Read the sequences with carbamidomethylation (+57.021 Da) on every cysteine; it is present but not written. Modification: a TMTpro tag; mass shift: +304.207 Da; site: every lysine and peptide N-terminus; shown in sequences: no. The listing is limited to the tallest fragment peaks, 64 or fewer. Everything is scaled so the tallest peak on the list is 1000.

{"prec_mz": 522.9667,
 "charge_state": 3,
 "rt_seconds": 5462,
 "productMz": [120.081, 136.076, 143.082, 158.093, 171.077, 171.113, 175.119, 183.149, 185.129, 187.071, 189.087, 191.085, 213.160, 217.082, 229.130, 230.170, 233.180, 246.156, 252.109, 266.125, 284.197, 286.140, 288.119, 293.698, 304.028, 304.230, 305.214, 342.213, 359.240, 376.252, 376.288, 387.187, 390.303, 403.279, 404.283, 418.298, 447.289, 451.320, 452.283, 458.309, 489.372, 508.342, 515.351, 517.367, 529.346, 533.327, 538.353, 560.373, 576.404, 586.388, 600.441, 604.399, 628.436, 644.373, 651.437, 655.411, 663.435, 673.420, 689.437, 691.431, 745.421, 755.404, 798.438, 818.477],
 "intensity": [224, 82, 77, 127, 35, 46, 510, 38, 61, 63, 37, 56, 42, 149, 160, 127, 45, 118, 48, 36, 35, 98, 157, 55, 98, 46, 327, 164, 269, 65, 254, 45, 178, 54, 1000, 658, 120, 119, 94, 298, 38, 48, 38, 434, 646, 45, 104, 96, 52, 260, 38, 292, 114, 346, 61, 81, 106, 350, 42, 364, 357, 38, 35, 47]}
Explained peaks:
b1	404.283
y5	529.346
y1	175.119
b2	517.367
b4	691.431
y7	745.421
b4-H2O	673.420
y6	644.373
whole tag	305.214
y4	458.309
b3	604.399
y3	359.240
b3-H2O	586.388
a1	376.288
y3-NH3	342.213
y2-NH3	229.130
int(TDA)	288.119
int(TD)	217.082
y1-NH3	158.093
y2	246.156
a4	663.435
int(DAV)	286.140
int(DA)	187.071
int(LA)	185.129
a3	576.404
int(AV)	171.113
int(TDAV)	387.187
int(VL)	213.160
a2	489.372
int(TD-CO)	189.087
int(AVL)	284.197
Assignment: VLSSMTDAVLAR (confidence 99%)
Modifications: only the fixed ones
Monoisotopic mass: 1565.8772 Da
Error: +0.7 ppm
Matched intensity: 70%
Bond coverage: 11 of 11
Neutral mass: 1565.878 Da
Residues the ladder does not order: none

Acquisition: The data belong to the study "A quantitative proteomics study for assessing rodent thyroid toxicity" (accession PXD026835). Biological source: Rattus norvegicus. Conditions of this sample: strain: Wistar (RjHan:WI), male; material: liver; fraction: 1. Digestion enzyme: trypsin. Measured on Q Exactive HF (HCD).